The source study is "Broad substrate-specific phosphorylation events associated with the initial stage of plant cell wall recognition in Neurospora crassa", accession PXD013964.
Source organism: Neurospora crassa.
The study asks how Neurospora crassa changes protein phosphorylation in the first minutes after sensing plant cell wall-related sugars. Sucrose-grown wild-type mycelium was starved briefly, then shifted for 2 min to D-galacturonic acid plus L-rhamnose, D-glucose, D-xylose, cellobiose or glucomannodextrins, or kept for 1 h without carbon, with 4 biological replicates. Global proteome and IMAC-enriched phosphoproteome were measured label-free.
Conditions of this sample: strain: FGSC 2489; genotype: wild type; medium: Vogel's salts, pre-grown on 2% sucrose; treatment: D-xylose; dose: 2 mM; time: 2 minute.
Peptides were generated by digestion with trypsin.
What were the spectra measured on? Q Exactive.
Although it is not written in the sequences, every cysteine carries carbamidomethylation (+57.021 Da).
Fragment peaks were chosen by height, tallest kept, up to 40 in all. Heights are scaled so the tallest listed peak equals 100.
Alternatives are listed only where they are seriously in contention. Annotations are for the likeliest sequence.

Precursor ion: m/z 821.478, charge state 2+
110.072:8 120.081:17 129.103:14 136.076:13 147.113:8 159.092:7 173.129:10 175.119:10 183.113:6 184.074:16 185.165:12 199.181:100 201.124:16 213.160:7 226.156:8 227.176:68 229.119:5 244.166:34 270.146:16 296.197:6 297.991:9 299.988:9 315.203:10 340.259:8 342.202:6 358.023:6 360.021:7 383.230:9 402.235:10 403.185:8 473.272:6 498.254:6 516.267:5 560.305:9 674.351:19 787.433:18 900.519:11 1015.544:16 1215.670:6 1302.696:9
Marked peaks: 147.113 [y1] | 244.166 [y2] | 315.203 [y3] | 402.235 [y4] | 473.272 [y5] | 560.305 [y6] | 674.351 [y7] | 787.433 [y8] | 900.519 [y9] | 1015.544 [y10] | 1215.670 [y12] | 1302.696 [y13] | 227.176 [b2] | 340.259 [b3] | 129.103 [y1-H2O] | 226.156 [y2-H2O] | 199.181 [a2] | 173.129 [internal LS-CO] | 183.113 [internal LS-H2O] | 201.124 [internal LS] | 229.119 [internal LD] | 342.202 [internal LDL] | 403.185 [internal SSLD]
Proposed peptide: LILSSLDLLNSASAPK
Confidence: 0.99
Other possibilities: none close
PTMs: none | Matched intensity: 71% | Protein: Uncharacterized protein (NCU09499, Q7S1H2) | Species: Neurospora crassa